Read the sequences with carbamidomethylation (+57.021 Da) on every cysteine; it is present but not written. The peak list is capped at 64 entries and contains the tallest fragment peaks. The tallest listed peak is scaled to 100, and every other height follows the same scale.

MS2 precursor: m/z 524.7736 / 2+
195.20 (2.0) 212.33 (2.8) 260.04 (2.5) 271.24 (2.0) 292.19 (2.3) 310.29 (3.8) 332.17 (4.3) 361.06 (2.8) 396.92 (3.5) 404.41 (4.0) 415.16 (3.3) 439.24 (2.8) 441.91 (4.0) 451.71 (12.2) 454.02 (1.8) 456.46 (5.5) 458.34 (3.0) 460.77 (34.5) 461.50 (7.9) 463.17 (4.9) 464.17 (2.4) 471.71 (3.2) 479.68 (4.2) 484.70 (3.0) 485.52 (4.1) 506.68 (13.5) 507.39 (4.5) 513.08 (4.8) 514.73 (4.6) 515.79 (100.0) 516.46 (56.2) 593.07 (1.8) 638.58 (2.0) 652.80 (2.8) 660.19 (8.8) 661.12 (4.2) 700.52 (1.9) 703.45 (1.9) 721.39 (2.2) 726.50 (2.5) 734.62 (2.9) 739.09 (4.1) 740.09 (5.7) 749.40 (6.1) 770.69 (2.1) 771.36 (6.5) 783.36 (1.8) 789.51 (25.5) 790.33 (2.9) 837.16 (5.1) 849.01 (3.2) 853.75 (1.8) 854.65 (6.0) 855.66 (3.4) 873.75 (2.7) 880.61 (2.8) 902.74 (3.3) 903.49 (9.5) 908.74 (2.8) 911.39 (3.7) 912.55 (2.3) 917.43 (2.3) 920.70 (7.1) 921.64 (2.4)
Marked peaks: 515.79 -> p-H2O 2+; 789.51 -> b7; 451.71 -> b8 2+; 771.36 -> b7-H2O; 854.65 -> y7; 310.29 -> b3; 855.66 -> y7 isotope; 790.33 -> b7 isotope; 292.19 -> b3-H2O; 638.58 -> b6; 195.20 -> b2
Peptide matches:
1. HGDSLKEIK + a sodium ion in place of a proton (+21.982 Da) (site open) (0.90)
Organism: Homo sapiens | Precursor neutral mass: 1047.533 Da

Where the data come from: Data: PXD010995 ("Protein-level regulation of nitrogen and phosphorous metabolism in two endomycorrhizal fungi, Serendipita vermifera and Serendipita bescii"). Biological source: Serendipita vermifera MAFF 305830. Sample details: method: 2D LC-MS/MS, LTQ Orbitrap. The sample was digested using trypsin. MS2 resolution: low (0.5 m/z tolerance).